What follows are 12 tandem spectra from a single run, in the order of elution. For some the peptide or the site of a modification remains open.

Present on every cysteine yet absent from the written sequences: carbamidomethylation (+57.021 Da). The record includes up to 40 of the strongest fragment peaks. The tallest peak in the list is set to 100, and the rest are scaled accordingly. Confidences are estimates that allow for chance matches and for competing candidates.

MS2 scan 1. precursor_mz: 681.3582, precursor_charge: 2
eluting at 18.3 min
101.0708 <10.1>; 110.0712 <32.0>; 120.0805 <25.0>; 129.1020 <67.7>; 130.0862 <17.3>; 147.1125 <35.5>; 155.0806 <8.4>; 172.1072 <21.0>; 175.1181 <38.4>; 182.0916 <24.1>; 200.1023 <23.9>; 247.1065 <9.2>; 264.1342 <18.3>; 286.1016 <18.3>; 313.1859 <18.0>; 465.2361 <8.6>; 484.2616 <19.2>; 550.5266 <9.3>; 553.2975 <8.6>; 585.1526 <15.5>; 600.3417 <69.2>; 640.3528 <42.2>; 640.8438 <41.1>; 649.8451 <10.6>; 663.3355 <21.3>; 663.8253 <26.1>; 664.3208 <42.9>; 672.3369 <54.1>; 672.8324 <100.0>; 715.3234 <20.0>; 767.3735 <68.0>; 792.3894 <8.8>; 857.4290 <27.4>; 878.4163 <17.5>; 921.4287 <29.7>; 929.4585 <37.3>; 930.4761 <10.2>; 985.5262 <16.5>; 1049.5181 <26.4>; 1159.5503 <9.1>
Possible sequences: {"QAIKEEQM(+15.99)QIK": "secure, 99%"}
Matched intensity: 30%
Source protein: FLOT (MEDL_56872, A0A8S3UFP1)
Observed mass: 1360.702 Da
What each peak is: 101.0708 is a1, 129.1020 is y1-H2O, 130.0862 is y1-NH3, 147.1125 is y1, 172.1072 is a2, 182.0916 is b2-H2O, 200.1023 is b2, 313.1859 is b3, 553.2975 is b5-NH3, 792.3894 is y6, 857.4290 is y7-CH4SO, 921.4287 is y7, 985.5262 is y8-CH4SO, 1049.5181 is y8

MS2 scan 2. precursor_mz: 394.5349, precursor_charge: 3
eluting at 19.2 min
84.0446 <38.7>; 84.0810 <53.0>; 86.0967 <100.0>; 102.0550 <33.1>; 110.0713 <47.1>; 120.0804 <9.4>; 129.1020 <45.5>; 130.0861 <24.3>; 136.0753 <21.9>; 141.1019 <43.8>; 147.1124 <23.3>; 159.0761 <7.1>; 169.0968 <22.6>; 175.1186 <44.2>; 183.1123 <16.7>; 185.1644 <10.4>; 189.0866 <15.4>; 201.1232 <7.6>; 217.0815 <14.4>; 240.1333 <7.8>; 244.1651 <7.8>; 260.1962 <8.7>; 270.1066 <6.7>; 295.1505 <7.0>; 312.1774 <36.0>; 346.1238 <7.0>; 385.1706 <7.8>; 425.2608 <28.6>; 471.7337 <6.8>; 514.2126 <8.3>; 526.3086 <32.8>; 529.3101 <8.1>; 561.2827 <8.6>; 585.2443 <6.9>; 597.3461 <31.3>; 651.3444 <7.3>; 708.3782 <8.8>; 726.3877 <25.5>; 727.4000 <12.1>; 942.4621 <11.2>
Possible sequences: {"(-17.03)-QTVNETTLHR": "favoured, 80%"}
Observed mass: 1180.583 Da
What each peak is: 84.0446 is a1, 86.0967 is imm(L/I), 102.0550 is imm(E), 110.0713 is imm(H), 175.1186 is y1, 295.1505 is y2-NH3, 312.1774 is y2, 425.2608 is y3, 526.3086 is y4

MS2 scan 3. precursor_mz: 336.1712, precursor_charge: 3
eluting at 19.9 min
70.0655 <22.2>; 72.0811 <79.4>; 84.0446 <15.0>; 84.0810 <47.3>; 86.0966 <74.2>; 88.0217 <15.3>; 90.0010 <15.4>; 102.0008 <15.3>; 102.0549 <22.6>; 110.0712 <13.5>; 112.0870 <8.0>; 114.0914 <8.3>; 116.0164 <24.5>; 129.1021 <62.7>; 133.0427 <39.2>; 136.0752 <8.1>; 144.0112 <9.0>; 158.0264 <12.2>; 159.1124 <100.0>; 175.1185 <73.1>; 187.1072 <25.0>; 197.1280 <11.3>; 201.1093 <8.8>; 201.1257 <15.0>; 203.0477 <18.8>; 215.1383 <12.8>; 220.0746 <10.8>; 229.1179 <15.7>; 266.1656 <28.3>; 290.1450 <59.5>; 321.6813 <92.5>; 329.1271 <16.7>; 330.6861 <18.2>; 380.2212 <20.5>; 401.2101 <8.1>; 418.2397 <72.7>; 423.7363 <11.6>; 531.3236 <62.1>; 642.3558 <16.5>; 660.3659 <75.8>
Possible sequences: {"CSVELKDR": "secure, 99%"}
Matched intensity: 79%
Source protein: 3-methyl-2-oxobutanoate dehydrogenase (2-methylpropanoyl-transferring) (MEDL_32571, A0A8S3SDW7)
Observed mass: 1005.492 Da
What each peak is: 72.0811 is imm(V), 84.0446 is imm(E-H2O), 84.0810 is imm(K-NH3), 86.0966 is imm(L/I), 102.0549 is imm(E), 112.0870 is imm(R-NH3), 133.0427 is a1, 159.1124 is internal SV-CO, 175.1185 is y1, 187.1072 is internal SV, 201.1093 is y3-NH3^2+, 220.0746 is a2, 229.1179 is internal VE, 266.1656 is y4^2+, 290.1450 is y2, 321.6813 is y5-H2O^2+, 329.1271 is b3-H2O, 330.6861 is y5^2+, 380.2212 is y6^2+, 401.2101 is y3-NH3, 418.2397 is y3, 423.7363 is y7^2+, 531.3236 is y4, 642.3558 is y5-H2O, 660.3659 is y5

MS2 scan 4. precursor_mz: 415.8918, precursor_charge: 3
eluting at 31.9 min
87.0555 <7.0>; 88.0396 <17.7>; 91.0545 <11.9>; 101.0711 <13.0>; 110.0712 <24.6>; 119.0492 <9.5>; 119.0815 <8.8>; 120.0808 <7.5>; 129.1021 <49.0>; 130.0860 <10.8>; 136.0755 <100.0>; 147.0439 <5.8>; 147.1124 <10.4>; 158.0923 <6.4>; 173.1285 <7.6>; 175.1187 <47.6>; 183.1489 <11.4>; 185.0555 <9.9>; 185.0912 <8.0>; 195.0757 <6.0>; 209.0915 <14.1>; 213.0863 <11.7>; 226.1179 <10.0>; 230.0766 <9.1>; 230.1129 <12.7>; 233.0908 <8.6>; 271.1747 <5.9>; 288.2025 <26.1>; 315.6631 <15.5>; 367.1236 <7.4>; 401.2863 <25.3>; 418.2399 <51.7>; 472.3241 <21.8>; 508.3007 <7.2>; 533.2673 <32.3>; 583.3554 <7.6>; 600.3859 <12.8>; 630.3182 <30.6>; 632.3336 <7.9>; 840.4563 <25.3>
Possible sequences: {"YNKPLPDGSVR": "secure, 99%"}
Matched intensity: 49%
Observed mass: 1244.654 Da
What each peak is: 87.0555 is imm(N), 88.0396 is imm(D), 136.0755 is imm(Y), 158.0923 is y1-NH3, 175.1187 is y1, 185.0912 is internal PD-CO, 213.0863 is internal PD, 315.6631 is y6^2+, 418.2399 is y4, 533.2673 is y5, 630.3182 is y6, 840.4563 is y8

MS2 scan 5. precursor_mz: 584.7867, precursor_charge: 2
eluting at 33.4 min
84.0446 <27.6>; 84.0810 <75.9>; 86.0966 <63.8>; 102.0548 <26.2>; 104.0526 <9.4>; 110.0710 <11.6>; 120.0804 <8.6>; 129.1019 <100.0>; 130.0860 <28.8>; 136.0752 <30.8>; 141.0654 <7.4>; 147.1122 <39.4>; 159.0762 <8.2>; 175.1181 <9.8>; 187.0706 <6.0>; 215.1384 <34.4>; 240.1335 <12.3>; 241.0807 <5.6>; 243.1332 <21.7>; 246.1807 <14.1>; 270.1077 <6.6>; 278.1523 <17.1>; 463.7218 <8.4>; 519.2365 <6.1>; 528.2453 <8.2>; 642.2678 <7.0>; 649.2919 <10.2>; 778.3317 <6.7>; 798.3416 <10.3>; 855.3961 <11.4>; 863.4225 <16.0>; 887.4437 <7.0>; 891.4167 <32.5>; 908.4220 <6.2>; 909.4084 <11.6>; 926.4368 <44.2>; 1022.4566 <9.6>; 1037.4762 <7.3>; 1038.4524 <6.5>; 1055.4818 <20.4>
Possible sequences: {"LEAYREEMK": "secure, 99%"}
Matched intensity: 83%
Source protein: TFAM (MEDL_12468, A0A8S3QLQ9)
Observed mass: 1167.559 Da
What each peak is: 84.0446 is imm(E-H2O), 84.0810 is imm(K-NH3), 86.0966 is imm(L/I), 102.0548 is imm(E), 104.0526 is imm(M), 129.1019 is y1-H2O, 130.0860 is y1-NH3, 136.0752 is imm(Y), 147.1122 is y1, 215.1384 is a2, 243.1332 is b2, 278.1523 is y2, 463.7218 is y7^2+, 519.2365 is y8-H2O^2+, 528.2453 is y8^2+, 855.3961 is y6, 863.4225 is a7, 891.4167 is b7, 908.4220 is y7-H2O, 909.4084 is y7-NH3, 926.4368 is y7, 1022.4566 is b8, 1037.4762 is y8-H2O, 1038.4524 is y8-NH3, 1055.4818 is y8

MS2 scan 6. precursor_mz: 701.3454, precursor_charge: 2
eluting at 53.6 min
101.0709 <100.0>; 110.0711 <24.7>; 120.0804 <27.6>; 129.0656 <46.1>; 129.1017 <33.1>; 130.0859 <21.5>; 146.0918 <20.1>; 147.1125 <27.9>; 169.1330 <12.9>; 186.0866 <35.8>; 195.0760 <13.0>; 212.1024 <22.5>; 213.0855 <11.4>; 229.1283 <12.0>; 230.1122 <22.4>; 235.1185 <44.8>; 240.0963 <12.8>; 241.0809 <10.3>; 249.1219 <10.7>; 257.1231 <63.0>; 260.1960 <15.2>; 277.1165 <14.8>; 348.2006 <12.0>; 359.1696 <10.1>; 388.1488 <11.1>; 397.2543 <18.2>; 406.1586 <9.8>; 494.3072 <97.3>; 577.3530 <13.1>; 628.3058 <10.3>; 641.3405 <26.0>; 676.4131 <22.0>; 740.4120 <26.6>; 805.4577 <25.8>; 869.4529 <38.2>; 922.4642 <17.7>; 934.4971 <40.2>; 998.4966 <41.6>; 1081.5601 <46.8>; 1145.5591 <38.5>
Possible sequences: {"AGQFEEVM(+15.99)PHIK": "secure, 99%"}
Matched intensity: 86%
Observed mass: 1400.676 Da
What each peak is: 101.0709 is a2, 110.0711 is imm(H), 120.0804 is imm(F), 129.0656 is b2, 129.1017 is y1-H2O, 130.0859 is y1-NH3, 147.1125 is y1, 186.0866 is internal GQ, 229.1283 is a3, 235.1185 is internal PH, 240.0963 is b3-NH3, 249.1219 is internal FE-CO, 257.1231 is b3, 260.1960 is y2, 277.1165 is internal FE, 348.2006 is internal PHI, 388.1488 is internal FEE-H2O, 397.2543 is y3, 406.1586 is internal FEE, 494.3072 is y4, 628.3058 is y10-H2O^2+, 641.3405 is y5, 676.4131 is y6-CH4SO, 740.4120 is y6, 805.4577 is y7-CH4SO, 869.4529 is y7, 934.4971 is y8-CH4SO, 998.4966 is y8, 1081.5601 is y9-CH4SO, 1145.5591 is y9

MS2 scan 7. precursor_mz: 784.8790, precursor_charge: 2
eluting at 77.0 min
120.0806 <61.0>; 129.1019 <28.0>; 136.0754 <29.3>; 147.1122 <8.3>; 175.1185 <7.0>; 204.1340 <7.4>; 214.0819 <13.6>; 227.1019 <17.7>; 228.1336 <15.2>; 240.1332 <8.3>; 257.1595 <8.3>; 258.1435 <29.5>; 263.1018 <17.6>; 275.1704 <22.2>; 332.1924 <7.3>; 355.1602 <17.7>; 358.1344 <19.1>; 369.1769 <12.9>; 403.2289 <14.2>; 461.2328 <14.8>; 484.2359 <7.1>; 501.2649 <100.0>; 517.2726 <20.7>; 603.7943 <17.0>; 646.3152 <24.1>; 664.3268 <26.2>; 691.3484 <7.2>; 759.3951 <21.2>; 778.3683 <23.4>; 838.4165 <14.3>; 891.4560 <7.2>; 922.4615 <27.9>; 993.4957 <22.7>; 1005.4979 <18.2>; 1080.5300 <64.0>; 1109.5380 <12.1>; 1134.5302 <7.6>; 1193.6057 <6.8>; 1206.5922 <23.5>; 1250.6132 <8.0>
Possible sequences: {"SGSSGISAYLENAQGK": "secure, 99%"}
Matched intensity: 43%
Source protein: GPR107 (MEDL_49005, A0A8S3TS72)
Observed mass: 1567.743 Da
What each peak is: 129.1019 is y1-H2O, 136.0754 is imm(Y), 147.1122 is y1, 204.1340 is y2, 214.0819 is b3-H2O, 240.1332 is internal SGI-H2O, 258.1435 is internal SGI, 332.1924 is y3, 358.1344 is b5-H2O, 403.2289 is y4, 517.2726 is y5, 646.3152 is y6, 759.3951 is y7, 922.4615 is y8, 993.4957 is y9, 1080.5300 is y10, 1193.6057 is y11
Probable second peptide in the scan: GDFDENLNYPEQK/2 at m/z 784.85, with 275.1704 is y2, 501.2649 is y4, 664.3268 is y5, 778.3683 is y6, 891.4560 is y7, 1005.4979 is y8

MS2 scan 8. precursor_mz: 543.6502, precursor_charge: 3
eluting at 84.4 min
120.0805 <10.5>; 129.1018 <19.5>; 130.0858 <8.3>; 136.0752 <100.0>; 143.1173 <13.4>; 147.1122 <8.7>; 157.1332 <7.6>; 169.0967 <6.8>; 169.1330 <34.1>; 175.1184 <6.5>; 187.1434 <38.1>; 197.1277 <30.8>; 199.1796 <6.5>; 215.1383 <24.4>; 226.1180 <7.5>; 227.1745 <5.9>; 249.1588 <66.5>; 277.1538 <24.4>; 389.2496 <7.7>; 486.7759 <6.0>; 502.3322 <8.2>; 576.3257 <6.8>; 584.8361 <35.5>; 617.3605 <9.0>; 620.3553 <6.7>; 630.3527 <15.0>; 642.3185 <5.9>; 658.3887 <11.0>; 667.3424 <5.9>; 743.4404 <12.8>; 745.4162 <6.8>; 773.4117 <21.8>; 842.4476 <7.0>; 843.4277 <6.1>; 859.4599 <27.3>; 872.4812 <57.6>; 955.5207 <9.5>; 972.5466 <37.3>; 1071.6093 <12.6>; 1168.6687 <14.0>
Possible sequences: {"YLLAPVLNQDLNKK": "secure, 99%"}
Matched intensity: 67%
Source protein: protein-serine/threonine phosphatase (MEDL_37847, A0A8S3SSZ2)
Observed mass: 1627.929 Da
What each peak is: 129.1018 is y1-H2O, 130.0858 is y1-NH3, 136.0752 is imm(Y), 147.1122 is y1, 169.0967 is internal AP, 169.1330 is internal PV-CO, 197.1277 is internal PV, 199.1796 is internal LL-CO, 227.1745 is internal LL, 249.1588 is a2, 277.1538 is b2, 389.2496 is y3, 486.7759 is y8^2+, 502.3322 is y4, 576.3257 is y10-NH3^2+, 584.8361 is y10^2+, 617.3605 is y5, 620.3553 is y11^2+, 667.3424 is internal PVLNQD, 745.4162 is y6, 859.4599 is y7, 955.5207 is y8-NH3, 972.5466 is y8, 1071.6093 is y9, 1168.6687 is y10

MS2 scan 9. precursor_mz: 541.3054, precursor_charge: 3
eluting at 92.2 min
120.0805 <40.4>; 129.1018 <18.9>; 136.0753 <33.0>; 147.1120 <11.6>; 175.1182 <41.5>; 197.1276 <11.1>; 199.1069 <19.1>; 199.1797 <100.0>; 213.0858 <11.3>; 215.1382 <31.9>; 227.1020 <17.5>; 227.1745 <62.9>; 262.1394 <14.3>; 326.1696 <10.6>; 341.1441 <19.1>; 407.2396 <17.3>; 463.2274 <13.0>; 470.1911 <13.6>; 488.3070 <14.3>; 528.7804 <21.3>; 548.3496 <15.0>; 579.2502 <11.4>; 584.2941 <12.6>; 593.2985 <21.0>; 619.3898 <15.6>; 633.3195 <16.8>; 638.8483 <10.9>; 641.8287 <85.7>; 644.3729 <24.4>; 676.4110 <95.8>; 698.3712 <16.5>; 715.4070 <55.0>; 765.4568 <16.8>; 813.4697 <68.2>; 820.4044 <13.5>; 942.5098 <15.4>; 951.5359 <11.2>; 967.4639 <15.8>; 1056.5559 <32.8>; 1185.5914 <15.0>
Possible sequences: {"LLLPENEHGAFLIR": "secure, 99%"}
Matched intensity: 69%
Source protein: Tyrosine-protein kinase (MEDL_67357, A0A8S3VDI7)
Observed mass: 1620.894 Da
What each peak is: 120.0805 is imm(F), 175.1182 is y1, 199.1069 is internal PE-CO, 199.1797 is a2, 227.1020 is internal PE, 227.1745 is b2, 341.1441 is internal PEN, 407.2396 is y7^2+, 528.7804 is y9^2+, 548.3496 is y4, 584.2941 is y10-H2O^2+, 593.2985 is y10^2+, 619.3898 is y5, 633.3195 is y11-NH3^2+, 641.8287 is y11^2+, 676.4110 is y6, 698.3712 is y12^2+, 813.4697 is y7, 942.5098 is y8, 1056.5559 is y9, 1185.5914 is y10

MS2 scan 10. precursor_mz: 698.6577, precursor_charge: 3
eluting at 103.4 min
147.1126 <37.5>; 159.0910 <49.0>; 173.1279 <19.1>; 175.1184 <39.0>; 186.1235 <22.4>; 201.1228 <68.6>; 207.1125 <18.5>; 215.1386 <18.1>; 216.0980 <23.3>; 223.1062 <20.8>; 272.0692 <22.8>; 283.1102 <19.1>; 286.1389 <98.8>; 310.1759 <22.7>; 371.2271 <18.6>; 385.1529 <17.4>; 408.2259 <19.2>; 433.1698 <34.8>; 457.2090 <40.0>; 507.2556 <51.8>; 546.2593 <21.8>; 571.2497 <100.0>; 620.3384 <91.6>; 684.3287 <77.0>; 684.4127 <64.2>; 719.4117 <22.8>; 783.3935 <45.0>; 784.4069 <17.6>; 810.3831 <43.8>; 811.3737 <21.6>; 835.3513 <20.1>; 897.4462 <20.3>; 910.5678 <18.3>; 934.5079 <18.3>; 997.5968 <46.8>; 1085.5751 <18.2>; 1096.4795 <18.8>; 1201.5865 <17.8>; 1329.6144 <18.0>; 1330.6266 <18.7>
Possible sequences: {"IGDIM(+15.99)SDSFNTNVLNM(+15.99)YK": "secure, 99%"}
Matched intensity: 51%
Source protein: FARP2 (MEDL_32706, A0A8S3SE99)
Observed mass: 2092.951 Da
What each peak is: 147.1126 is y1, 286.1389 is b3, 310.1759 is y2, 457.2090 is y3, 507.2556 is y4-CH4SO, 546.2593 is b5, 571.2497 is y4, 620.3384 is y5-CH4SO, 684.3287 is y5, 719.4117 is y6-CH4SO, 783.3935 is y6, 835.3513 is b8, 897.4462 is y7, 1096.4795 is b10, 1329.6144 is y11-NH3, 1330.6266 is y11-NH3 isotope

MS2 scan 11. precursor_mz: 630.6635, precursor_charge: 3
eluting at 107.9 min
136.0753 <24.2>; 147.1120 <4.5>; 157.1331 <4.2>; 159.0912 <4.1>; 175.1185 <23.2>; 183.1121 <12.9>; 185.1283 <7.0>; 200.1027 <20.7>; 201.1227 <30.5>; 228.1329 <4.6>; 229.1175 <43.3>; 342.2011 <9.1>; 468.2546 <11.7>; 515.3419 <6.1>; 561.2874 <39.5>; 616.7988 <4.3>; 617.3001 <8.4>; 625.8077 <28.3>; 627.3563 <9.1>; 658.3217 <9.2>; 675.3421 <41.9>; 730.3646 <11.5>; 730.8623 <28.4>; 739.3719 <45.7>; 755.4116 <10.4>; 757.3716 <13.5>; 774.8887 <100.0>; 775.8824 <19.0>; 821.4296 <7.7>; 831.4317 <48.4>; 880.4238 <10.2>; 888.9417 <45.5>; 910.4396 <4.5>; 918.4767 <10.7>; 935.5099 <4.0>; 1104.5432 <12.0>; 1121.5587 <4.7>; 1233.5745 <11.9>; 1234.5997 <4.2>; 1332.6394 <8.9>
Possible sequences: {"IDIAQVEGEYQEALRR": "secure, 99%"}
Matched intensity: 89%
Source protein: Outer dynein arm-docking complex subunit 4 (MEDL_23342, A0A8S3RRN9)
Observed mass: 1888.969 Da
What each peak is: 136.0753 is imm(Y), 157.1331 is internal IA-CO, 175.1185 is y1, 185.1283 is internal IA, 200.1027 is internal AQ, 201.1227 is a2, 228.1329 is internal QV, 229.1175 is b2, 342.2011 is b3, 468.2546 is y7^2+, 515.3419 is y4, 561.2874 is y9^2+, 616.7988 is y10-H2O^2+, 617.3001 is y10-NH3^2+, 625.8077 is y10^2+, 627.3563 is y5-NH3, 675.3421 is y11^2+, 730.3646 is y12-H2O^2+, 730.8623 is y12-NH3^2+, 739.3719 is y12^2+, 755.4116 is y6-NH3, 774.8887 is y13^2+, 831.4317 is y14^2+, 880.4238 is y15-NH3^2+, 888.9417 is y15^2+, 918.4767 is y7-NH3, 935.5099 is y7, 1104.5432 is y9-NH3, 1121.5587 is y9, 1233.5745 is y10-NH3, 1332.6394 is y11-NH3

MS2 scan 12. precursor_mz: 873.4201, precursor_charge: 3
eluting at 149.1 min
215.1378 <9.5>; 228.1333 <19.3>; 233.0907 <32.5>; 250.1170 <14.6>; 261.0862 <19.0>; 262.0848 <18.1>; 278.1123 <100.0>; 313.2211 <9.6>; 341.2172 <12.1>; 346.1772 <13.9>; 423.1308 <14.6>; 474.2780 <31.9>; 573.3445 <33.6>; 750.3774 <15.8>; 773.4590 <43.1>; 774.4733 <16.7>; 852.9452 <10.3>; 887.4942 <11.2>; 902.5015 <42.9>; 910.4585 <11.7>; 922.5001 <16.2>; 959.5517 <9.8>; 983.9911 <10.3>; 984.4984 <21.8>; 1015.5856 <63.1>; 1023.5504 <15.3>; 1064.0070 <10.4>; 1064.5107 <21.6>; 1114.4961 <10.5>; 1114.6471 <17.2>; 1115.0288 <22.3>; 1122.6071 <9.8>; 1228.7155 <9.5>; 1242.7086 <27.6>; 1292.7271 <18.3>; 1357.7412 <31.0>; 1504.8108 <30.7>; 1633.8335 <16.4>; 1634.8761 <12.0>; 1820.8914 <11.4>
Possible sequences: {"YNITCFDAEFDQVLESIVGNRK": "secure, 99%"}
Matched intensity: 73%
Observed mass: 2617.238 Da
What each peak is: 215.1378 is internal IT, 228.1333 is internal NI, 250.1170 is a2, 261.0862 is b2-NH3, 262.0848 is internal TC, 278.1123 is b2, 341.2172 is internal QVL, 423.1308 is internal CFD, 474.2780 is y4, 573.3445 is y5, 773.4590 is y7, 852.9452 is y15^2+, 902.5015 is y8, 910.4585 is y16^2+, 983.9911 is y17^2+, 984.4984 is y17^2+ isotope, 1015.5856 is y9, 1064.0070 is y18^2+, 1064.5107 is y18^2+ isotope, 1114.6471 is y10, 1242.7086 is y11, 1357.7412 is y12, 1504.8108 is y13, 1633.8335 is y14

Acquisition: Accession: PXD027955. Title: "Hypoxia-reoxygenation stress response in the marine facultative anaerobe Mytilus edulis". Taxon: Mytilus edulis. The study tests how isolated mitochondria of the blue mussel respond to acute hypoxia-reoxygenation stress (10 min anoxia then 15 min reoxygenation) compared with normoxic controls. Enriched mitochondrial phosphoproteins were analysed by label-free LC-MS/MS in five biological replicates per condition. Sample conditions: material: digestive gland mitochondria; extract: phosphoprotein enrichment; treatment: normoxic control. Digestion of the proteins employed trypsin. Data were collected on Q Exactive.